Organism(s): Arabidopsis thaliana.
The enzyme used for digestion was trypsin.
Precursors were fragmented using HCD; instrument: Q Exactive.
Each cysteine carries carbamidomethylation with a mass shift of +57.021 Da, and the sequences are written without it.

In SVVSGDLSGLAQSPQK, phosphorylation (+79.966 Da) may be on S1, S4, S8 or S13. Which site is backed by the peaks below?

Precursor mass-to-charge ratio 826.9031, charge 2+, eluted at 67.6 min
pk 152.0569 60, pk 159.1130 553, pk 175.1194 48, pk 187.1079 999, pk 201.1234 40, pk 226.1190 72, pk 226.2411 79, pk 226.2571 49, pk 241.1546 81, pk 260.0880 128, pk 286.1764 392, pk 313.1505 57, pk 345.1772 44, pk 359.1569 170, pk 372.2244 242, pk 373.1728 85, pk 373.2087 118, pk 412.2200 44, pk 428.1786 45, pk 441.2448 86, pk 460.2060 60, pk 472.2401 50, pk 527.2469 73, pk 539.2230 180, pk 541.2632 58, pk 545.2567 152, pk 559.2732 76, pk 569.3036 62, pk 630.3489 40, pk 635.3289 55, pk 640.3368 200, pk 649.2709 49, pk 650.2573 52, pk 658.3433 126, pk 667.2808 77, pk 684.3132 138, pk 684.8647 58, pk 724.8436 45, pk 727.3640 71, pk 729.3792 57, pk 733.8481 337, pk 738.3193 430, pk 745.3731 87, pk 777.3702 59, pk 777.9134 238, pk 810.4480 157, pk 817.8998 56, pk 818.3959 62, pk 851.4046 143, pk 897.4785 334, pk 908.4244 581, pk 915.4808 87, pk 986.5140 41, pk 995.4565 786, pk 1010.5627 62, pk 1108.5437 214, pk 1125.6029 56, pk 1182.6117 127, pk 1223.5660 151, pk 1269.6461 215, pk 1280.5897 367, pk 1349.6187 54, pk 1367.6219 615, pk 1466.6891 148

Ion(s) y4 at 539.2230, y6 at 738.3193 and y8 at 908.4244: match for S13, no match for S8. y8 at 908.4244, y10 at 1108.5437 and y12 at 1280.5897 can be matched with the modification on S13, but not with it on S4. Supporting ion data: b2 at 187.1079, y8 at 908.4244 and y13 at 1367.6219. Fit: S13, not S1. Localized to S13: SVVSGDLSGLAQS[Phospho]PQK.

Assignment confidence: secure
Annotation: 159.1130 [a2], 187.1079 [b2], 201.1234 [int LS], 226.1190 [int PQ], 260.0880 [int SGD], 286.1764 [b3], 359.1569 [int VSGD], 372.2244 [y3], 373.1728 [int SGDL], 373.2087 [b4], 412.2200 [b5-H2O], 441.2448 [y4-H3PO4], 527.2469 [b6-H2O], 539.2230 [y4], 545.2567 [b6], 569.3036 [y5-H3PO4], 630.3489 [a7], 635.3289 [y13-H3PO4^2], 640.3368 [b7-H2O], 649.2709 [y5-H2O], 650.2573 [y5-NH3], 658.3433 [b7], 667.2808 [y5], 684.3132 [y13^2], 684.8647 [y14-H3PO4^2], 724.8436 [y14-H2O^2], 727.3640 [b8-H2O], 733.8481 [y14^2], 738.3193 [y6], 745.3731 [b8], 777.9134 [parent-H3PO4^2], 810.4480 [y8-H3PO4], 817.8998 [parent-H2O^2], 818.3959 [parent-H2O^2 M+1], 851.4046 [y7], 908.4244 [y8], 915.4808 [b10], 986.5140 [b11], 995.4565 [y9], 1010.5627 [y10-H3PO4], 1108.5437 [y10], 1182.6117 [y12-H3PO4], 1223.5660 [y11], 1269.6461 [y13-H3PO4], 1280.5897 [y12], 1349.6187 [y13-H2O], 1367.6219 [y13], 1466.6891 [y14]